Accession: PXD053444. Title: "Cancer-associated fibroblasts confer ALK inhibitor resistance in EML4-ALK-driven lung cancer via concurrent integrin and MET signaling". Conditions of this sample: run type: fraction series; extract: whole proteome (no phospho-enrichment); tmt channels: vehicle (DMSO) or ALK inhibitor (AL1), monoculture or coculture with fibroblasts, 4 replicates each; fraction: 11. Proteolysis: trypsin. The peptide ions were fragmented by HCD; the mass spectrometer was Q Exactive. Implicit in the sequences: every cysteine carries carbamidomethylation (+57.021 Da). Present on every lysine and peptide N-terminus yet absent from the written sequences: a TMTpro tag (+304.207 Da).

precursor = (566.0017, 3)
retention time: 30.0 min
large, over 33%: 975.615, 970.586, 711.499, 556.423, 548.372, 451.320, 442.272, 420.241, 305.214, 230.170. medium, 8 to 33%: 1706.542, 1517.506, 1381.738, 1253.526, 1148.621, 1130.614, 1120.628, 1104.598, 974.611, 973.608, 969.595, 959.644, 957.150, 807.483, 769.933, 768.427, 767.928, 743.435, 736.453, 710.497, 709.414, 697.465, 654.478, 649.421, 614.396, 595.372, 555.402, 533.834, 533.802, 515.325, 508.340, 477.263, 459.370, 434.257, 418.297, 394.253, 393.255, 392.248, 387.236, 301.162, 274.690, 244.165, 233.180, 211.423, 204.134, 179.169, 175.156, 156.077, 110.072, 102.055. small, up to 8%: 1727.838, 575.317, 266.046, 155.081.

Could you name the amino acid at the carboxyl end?
That is lysine (K).

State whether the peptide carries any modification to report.
No.

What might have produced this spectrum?
ARVEEASTPK
Probability: 0.99

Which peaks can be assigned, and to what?
mz,ion
451.320,y1
548.372,y2
274.690,y2++
649.421,y3
736.453,y4
807.483,y5
1148.621,b8
515.325,b2-NH3
614.396,b3-NH3
743.435,b4-NH3
1130.614,b8-H2O
1120.628,a8
102.055,Imm-E
305.214,tag ion

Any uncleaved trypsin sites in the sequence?
Count: 1. Location: after R2.

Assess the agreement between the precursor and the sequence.
The calculated value is m/z 566.0010, and the resulting error is +1.2 ppm.

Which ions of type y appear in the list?
y1, y2, y3, y4 and y5.